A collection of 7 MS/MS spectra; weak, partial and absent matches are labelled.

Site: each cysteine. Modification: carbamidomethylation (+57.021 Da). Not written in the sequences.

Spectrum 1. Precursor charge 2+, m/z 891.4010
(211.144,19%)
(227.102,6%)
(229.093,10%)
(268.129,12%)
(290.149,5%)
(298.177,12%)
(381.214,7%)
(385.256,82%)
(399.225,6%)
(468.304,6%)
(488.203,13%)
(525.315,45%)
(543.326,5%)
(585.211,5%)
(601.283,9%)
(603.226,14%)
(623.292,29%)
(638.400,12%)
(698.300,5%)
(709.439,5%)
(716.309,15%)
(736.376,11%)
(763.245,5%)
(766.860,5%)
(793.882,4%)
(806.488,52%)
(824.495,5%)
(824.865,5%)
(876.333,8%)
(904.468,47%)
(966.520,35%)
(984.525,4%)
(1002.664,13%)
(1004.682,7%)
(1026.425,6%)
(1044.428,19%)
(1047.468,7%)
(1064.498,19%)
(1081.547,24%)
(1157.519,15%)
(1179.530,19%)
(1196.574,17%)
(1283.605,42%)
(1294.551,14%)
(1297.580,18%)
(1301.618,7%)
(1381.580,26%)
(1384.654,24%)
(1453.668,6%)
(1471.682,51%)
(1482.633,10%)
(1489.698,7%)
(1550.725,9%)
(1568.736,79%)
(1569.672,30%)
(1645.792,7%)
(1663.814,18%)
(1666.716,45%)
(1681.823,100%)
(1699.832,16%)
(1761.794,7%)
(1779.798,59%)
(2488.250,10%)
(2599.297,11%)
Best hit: unknown
Precursor neutral mass: 1780.787 Da

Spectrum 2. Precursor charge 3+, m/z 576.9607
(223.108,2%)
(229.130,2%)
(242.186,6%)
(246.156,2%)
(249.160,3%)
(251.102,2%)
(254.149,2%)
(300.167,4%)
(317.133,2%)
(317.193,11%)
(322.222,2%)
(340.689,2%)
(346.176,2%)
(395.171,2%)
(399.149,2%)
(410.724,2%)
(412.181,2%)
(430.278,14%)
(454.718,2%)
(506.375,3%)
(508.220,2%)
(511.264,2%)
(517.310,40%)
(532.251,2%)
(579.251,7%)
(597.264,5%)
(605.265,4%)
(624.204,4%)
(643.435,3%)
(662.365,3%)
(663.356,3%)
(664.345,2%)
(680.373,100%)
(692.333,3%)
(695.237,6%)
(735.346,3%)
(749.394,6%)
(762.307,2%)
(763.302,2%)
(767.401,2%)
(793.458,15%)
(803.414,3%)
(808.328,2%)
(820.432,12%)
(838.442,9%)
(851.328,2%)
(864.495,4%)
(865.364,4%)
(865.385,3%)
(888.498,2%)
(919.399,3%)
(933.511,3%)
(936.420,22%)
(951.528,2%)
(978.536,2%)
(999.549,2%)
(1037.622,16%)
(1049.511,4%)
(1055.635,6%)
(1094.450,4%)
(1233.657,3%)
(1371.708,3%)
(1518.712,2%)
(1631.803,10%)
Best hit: no confident match
Precursor neutral mass: 1727.860 Da

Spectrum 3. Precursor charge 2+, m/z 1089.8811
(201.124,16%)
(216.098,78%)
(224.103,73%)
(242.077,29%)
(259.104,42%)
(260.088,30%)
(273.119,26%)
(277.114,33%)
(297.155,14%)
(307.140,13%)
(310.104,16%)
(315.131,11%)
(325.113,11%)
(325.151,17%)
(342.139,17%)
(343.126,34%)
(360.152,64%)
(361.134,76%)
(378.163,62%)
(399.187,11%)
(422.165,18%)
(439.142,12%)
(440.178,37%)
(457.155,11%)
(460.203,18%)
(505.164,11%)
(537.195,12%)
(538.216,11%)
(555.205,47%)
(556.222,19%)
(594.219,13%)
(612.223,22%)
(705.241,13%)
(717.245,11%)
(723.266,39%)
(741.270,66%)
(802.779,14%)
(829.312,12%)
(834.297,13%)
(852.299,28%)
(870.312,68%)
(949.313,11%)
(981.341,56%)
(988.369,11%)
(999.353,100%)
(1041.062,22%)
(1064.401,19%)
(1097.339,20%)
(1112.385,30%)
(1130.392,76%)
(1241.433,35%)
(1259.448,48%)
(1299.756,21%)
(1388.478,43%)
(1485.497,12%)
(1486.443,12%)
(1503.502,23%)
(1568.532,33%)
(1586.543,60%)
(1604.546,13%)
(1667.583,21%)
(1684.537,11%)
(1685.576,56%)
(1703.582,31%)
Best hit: S[Phospho]GPTDDGEEEMEEDTVTNGS [95%]
Intensity explained: 59% | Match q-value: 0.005 | Precursor neutral mass: 2177.748 Da
Ions assigned: 277.114 = y3 +NGS, 378.163 = y4 +T, 1097.339 = b10, 1486.443 = b13 +MEE, 259.104 = y3-H2O, 260.088 = y3-NH3, 360.152 = y4-H2O, 361.134 = y4-NH3, 460.203 = y5-NH3, 1064.401 = y10-H2O, 224.103 = b3-H3PO4, 325.151 = b4-H3PO4, 440.178 = b5-H3PO4, 555.205 = b6-H3PO4, 612.223 = b7-H3PO4, 741.270 = b8-H3PO4, 870.312 = b9-H3PO4, 999.353 = b10-H3PO4, 1130.392 = b11-H3PO4, 1259.448 = b12-H3PO4, 1388.478 = b13-H3PO4, 1503.502 = b14-H3PO4, 1604.546 = b15-H3PO4, 1684.537 = b15-H2O, 201.124 = internal TV, 216.098 = internal TN, 273.119 = internal TNG

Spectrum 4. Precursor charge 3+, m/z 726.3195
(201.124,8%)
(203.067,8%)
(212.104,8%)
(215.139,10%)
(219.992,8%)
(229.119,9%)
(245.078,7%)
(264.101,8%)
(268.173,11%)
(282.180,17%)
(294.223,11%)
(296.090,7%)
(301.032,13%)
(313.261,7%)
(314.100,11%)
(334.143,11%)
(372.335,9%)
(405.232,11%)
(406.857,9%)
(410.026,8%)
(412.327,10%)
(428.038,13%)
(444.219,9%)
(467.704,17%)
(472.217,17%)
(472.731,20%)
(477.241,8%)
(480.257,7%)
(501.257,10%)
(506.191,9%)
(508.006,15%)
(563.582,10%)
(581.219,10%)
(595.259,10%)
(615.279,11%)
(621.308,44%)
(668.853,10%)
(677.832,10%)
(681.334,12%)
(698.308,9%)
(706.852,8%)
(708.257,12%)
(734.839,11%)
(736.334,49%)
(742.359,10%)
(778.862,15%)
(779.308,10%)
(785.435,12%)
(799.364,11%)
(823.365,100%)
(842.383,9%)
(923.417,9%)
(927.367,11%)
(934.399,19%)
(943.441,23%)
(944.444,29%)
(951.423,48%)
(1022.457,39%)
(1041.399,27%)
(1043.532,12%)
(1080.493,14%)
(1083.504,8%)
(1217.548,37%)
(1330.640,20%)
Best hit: unknown
Precursor neutral mass: 2175.937 Da

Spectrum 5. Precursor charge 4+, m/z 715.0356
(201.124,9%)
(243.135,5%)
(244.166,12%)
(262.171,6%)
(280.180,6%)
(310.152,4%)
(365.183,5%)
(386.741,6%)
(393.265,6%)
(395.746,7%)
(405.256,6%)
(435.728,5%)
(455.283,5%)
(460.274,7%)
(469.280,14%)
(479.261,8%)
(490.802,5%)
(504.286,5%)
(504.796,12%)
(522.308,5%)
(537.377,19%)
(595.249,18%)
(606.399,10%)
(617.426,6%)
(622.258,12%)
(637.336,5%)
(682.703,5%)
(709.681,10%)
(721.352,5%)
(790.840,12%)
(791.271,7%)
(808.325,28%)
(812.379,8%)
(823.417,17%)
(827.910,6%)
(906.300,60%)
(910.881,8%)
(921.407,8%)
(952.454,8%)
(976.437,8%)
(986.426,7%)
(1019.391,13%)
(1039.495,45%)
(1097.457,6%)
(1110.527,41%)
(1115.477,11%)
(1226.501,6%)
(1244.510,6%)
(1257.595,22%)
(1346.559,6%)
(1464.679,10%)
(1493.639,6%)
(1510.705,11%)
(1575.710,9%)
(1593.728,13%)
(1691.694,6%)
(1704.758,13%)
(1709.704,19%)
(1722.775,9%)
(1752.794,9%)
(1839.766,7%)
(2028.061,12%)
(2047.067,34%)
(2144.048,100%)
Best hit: TAHNS[Phospho]EADLEESFNEHELEPSS[Phospho]PK [65%]; alternatively TAHNS[Phospho]EADLEESFNEHELEPS[Phospho]SPK [15%]
Precursor neutral mass: 2856.113 Da
Ions assigned, taking the likeliest candidate: 244.166 = y2 +PK, 595.249 = y5 +PSS[Phospho], 1346.559 = y11, 1493.639 = y12 +F, 790.840 = y13++ +S, 1709.704 = y14 +E, 976.437 = y16++ +LE, 310.152 = b3 +TAH, 791.271 = b7, 906.300 = b8 +D, 1019.391 = b9 +L, 1691.694 = y14-H2O, 910.881 = y15-H2O++, 622.258 = b6-H3PO4, 808.325 = b8-H3PO4, 921.407 = b9-H3PO4

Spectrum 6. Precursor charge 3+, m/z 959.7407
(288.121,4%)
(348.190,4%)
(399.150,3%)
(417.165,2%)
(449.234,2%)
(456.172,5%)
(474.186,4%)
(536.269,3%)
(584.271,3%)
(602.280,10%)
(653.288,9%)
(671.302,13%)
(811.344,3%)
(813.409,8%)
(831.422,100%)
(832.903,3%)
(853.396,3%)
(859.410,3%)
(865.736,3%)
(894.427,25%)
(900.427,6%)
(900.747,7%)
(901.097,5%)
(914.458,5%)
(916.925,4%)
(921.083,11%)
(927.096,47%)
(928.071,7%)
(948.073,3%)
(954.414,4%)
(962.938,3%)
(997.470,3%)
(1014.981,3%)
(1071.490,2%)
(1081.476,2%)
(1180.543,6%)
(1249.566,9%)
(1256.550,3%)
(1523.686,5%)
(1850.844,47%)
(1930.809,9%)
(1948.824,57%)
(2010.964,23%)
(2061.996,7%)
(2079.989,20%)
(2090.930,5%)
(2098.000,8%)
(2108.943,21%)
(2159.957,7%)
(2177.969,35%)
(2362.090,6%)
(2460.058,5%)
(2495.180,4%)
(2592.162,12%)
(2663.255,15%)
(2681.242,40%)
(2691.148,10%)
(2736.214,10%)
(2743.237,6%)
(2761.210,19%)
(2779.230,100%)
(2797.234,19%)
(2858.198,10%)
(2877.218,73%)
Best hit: ADTEGKS[Phospho]PSHSSSNRPFT[Phospho]PPTSTGGSK [98%]
Intensity explained: 50% | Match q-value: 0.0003 | Precursor neutral mass: 2876.200 Da
Ions assigned: 348.190 = y4, 449.234 = y5 +T, 536.269 = y6 +S, 831.422 = y9 +PPT, 1256.550 = y12 +PFT[Phospho], 962.938 = y18++, 2108.943 = y20 +PS, 2691.148 = y25, 288.121 = b3 +ADT, 417.165 = b4 +E, 474.186 = b5 +G, 602.280 = b6 +K, 811.344 = b15++, 813.409 = y9-H2O, 914.458 = y10-H3PO4, 954.414 = y18-NH3++, 2010.964 = y20-H3PO4, 2090.930 = y20-H2O, 2177.969 = y21-H3PO4, 399.150 = b4-H2O, 456.172 = b5-H2O, 584.271 = b6-H2O, 671.302 = b7-H3PO4, 1523.686 = b15-H3PO4, 1948.824 = b18-H3PO4, 927.096 = parent-H3PO4+++, 2877.218 = parent

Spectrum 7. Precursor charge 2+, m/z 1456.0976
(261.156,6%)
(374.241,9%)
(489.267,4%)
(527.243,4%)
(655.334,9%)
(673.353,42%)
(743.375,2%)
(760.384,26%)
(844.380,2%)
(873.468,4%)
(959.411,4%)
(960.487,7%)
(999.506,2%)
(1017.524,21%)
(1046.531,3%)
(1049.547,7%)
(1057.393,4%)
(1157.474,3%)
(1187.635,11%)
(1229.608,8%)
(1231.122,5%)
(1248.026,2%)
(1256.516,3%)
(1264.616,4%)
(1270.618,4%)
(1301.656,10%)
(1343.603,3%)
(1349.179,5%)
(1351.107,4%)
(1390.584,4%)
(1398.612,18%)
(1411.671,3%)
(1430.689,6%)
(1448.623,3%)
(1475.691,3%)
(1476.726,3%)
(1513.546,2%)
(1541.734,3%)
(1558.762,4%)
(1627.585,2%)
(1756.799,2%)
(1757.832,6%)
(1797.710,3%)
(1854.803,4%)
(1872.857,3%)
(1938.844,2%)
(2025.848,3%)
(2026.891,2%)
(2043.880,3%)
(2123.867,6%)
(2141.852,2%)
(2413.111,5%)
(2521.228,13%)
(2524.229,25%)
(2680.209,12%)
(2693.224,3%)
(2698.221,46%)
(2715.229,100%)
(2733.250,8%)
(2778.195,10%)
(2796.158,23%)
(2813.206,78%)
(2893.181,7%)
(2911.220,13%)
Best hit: S[Phospho]SQGTESGKDS[Phospho]EQENGLGSLSPSDLNK [85%]; alternatively SS[Phospho]QGTESGKDS[Phospho]EQENGLGSLSPSDLNK [10%]
Intensity explained: 29% | Precursor neutral mass: 2910.181 Da
Ions assigned, taking the likeliest candidate: 261.156 = y2 +NK, 374.241 = y3 +L, 489.267 = y4 +D, 673.353 = y6 +PS, 760.384 = y7 +S, 873.468 = y8 +L, 960.487 = y9 +S, 1017.524 = y10 +G, 1187.635 = y12 +GL, 1301.656 = y13 +N, 1430.689 = y14 +E, 1558.762 = y15 +Q, 1854.803 = y17 +S[Phospho]E, 1057.393 = b10, 655.334 = y6-H2O, 999.506 = y10-H2O, 1541.734 = y15-NH3, 1256.516 = y24-NH3++, 844.380 = b9-H3PO4, 959.411 = b10-H3PO4, 527.243 = internal PSDLN

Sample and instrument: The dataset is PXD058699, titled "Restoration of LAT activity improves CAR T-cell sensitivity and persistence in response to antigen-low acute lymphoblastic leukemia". The biological source of the sample is Homo sapiens. Enzyme: trypsin. Instrument: Q Exactive HF-X. Processing: isotope clusters collapsed and converted to charge 1; other peaks left as measured.